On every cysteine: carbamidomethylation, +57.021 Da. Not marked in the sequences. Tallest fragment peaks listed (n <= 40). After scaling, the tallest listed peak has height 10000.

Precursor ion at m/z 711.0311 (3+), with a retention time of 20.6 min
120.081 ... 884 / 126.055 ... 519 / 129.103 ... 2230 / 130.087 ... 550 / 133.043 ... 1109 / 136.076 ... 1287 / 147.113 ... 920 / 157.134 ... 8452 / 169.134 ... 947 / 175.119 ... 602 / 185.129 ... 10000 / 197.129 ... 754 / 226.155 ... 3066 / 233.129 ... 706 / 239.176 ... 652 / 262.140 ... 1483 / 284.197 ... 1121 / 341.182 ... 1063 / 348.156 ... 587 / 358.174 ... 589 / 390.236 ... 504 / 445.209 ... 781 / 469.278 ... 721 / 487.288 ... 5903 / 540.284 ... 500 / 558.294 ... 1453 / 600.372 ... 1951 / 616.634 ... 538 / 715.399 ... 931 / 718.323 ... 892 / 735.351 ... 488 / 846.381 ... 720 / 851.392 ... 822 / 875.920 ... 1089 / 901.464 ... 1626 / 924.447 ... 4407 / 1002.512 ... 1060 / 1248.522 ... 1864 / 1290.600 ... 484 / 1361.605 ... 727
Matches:
1) AIVPPYSLCQTGEDLPKDK	99%
Modified residues: only the fixed ones | Elemental formula: C94H151N23O31S | Calculated mass: 2130.0667 Da | Bond coverage: 12 of 18 | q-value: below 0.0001 | Species: Homo sapiens
Assignments:
mz,ion
129.103,y1-H2O
130.087,y1-NH3
133.043,imm C(cam)
136.076,imm Y
147.113,y1
157.134,a2
169.134,int(VP-CO)
185.129,b2
197.129,int(VP)
226.155,int(PK)
262.140,y2
284.197,b3
341.182,int(PKD)
348.156,int(PYS)
358.174,int(PPY)
390.236,y3
445.209,int(PPYS)
469.278,y4-H2O
487.288,y4
558.294,int(PPYSL)
600.372,y5
616.634,y16 3+
715.399,y6
718.323,int(PPYSLC)
875.920,y15 2+
901.464,y8
924.447,y16 2+
1002.512,y9
1290.600,y11

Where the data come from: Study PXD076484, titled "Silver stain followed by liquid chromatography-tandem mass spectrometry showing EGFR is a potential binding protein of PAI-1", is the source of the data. Organism(s): Homo sapiens. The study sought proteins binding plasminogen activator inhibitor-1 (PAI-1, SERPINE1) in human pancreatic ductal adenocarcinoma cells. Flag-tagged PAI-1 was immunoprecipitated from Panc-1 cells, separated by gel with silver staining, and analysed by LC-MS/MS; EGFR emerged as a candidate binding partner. Sample details: strain: Panc-1; material: pancreatic ductal adenocarcinoma cells; treatment: pull-down with bait Flag-PAI-1; extract: anti-Flag immunoprecipitate. enzyme=trypsin. Measured on Q Exactive Plus (HCD).